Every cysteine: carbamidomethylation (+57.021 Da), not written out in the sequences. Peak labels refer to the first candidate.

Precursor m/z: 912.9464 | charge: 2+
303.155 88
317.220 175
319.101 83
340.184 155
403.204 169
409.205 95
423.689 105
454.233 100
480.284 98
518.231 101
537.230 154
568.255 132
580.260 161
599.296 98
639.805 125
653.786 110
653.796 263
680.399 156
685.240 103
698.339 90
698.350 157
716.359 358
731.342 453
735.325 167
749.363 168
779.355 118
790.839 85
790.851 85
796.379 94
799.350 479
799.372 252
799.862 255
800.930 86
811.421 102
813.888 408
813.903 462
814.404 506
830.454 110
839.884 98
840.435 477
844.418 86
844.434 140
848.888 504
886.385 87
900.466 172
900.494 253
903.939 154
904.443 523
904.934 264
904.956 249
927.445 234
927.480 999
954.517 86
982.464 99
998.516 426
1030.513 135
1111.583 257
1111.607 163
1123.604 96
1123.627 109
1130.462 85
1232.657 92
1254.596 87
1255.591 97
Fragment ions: y_3 (317.220), y_4 (480.284), y_6 (680.399), y_7 (840.435), y_10 (1123.627), b_7-NH3 (685.240), precursor-H2O++ (903.939), precursor-NH3++ (904.443)
Ranked matches:
1. GTEDNGQGLICSLYGLK (probable)
Modified residues: only the fixed ones | Molecular formula: C77H125N21O28S | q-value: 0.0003 | Protein: Metallohydrolase (NEF87_002243, A0ABY6HR24) | Location: 128-144 | Organism: Candidatus Lokiarchaeum | Order not fixed by the main ion series: G1-Q7, G8-I10, S12-L13, G15-K17

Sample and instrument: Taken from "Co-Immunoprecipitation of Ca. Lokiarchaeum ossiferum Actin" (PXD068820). The sample was obtained from Candidatus Lokiarchaeum ossiferum. Sample details: material: formaldehyde-crosslinked cell lysate; treatment: IgG beads (control); extract: immunoprecipitation, on-bead digest. The protein sample was treated with trypsin for digestion. The data come from timsTOF HT.